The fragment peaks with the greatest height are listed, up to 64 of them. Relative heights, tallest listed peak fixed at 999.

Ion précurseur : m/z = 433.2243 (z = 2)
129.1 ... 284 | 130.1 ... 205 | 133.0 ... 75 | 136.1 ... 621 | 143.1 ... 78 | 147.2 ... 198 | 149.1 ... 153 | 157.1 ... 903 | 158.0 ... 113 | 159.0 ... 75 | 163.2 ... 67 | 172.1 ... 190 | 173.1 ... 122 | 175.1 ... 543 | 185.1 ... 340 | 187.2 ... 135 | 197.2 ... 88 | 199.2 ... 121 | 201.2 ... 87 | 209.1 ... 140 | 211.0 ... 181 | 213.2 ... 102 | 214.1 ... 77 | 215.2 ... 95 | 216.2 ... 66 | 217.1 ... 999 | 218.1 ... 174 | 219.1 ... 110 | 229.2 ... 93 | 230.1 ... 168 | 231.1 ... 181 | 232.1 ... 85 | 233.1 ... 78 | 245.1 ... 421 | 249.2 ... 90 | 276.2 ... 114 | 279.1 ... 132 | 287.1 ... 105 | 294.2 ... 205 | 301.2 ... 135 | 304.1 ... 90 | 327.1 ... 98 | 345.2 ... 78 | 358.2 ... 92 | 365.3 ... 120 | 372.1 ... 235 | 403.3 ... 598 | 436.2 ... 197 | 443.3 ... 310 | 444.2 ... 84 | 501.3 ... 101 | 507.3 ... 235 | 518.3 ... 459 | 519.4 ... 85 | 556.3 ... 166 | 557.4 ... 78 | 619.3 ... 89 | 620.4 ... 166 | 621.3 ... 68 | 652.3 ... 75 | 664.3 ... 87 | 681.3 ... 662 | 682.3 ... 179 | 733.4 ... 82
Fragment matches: 175.1 is y1, 304.1 is y2, 403.3 is y3, 518.3 is y4, 681.3 is y5, 185.1 is b2, 287.1 is y2-17, 501.3 is y4-17, 157.1 is a2, 136.1 is imm. Y, 519.4 is y4 13C, 682.3 is y5 13C
Candidate: ALYDVER
How sure: 99%
PTMs: none
Elemental formula: C38H60N10O13
Explained intensity: 37%
Bond coverage: 5 of 6
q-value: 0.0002
Organism: Mycolicibacterium smegmatis
Precursor neutral mass: 864.434 Da

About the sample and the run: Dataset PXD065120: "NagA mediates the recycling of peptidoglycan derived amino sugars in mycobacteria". The sample derives from Mycolicibacterium smegmatis. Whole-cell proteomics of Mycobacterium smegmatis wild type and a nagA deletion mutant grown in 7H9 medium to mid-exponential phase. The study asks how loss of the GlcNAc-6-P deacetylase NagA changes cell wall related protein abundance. Conditions of this sample: material: whole cells; medium: Middlebrook 7H9; time: mid-exponential phase (OD600 0.8); genotype: nagA deletion mutant. Digested with trypsin. MS/MS acquired on Orbitrap Fusion. Expect fragment mass errors of up to 0.5 m/z.